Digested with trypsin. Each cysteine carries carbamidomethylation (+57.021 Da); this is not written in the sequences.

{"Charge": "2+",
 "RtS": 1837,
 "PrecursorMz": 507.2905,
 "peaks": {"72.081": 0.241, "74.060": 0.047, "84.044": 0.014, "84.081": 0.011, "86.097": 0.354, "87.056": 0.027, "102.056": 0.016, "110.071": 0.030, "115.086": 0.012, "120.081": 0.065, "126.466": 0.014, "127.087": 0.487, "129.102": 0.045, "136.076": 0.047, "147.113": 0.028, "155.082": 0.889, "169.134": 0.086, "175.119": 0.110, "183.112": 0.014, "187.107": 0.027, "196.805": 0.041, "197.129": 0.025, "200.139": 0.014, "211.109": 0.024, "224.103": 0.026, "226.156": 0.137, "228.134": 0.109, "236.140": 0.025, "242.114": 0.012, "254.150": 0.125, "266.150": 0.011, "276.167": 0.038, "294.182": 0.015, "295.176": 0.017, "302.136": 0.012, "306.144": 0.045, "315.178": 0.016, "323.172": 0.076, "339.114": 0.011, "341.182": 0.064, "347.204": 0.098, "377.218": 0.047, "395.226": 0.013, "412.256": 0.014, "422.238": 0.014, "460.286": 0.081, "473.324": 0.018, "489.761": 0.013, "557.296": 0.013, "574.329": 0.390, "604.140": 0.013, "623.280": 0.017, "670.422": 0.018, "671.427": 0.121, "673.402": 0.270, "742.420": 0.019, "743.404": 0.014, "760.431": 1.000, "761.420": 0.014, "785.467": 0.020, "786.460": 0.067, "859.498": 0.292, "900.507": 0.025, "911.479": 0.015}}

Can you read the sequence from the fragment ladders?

For the precursor at m/z 507.2905 in charge state 2+, the neutral mass is 1012.566 Da.

The y series is read from the C-terminus and starts from water plus a proton (19.018):
y1 175.119: +156.101 = R
y2 276.167: +101.048 = T
y3 347.204: +71.037 = A
y4 460.286: +113.082 = L/I
y5 574.329: +114.043 = N
y6 673.402: +99.073 = V
y7 760.431: +87.029 = S
y8 859.498: +99.067 = V
From the final y ion to the whole peptide (MH+): 154.08 = tentatively G + P, order unknown

b series, read from the N-terminus, starting from a proton (1.007):
b2 155.082: +154.075 = tentatively G + P, order unknown
b3 254.150: +99.068 = V
b4 341.182: +87.032 = S

So far the sequence reads [154.075]VSVNLATR, with masses in place of the unread parts. Any L could be I.

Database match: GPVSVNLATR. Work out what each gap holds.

154.075 Da is GP, whose residues add up to 154.074.
Peptide mass: 1012.567 Da (calculated).

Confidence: firm, 99%
Marked peaks: 175.119 = y1; 276.167 = y2; 347.204 = y3; 460.286 = y4; 574.329 = y5; 673.402 = y6; 760.431 = y7; 859.498 = y8; 155.082 = b2; 254.150 = b3; 341.182 = b4; 742.420 = y7-H2O; 743.404 = y7-NH3; 236.140 = b3-H2O; 323.172 = b4-H2O; 422.238 = b5-H2O; 127.087 = a2; 226.156 = a3; 169.134 = internal PV-CO; 187.107 = internal VS; 197.129 = internal PV; 200.139 = internal NL-CO; 228.134 = internal NL; 72.081 = V immonium; 74.060 = T immonium; 86.097 = L/I immonium; 87.056 = N immonium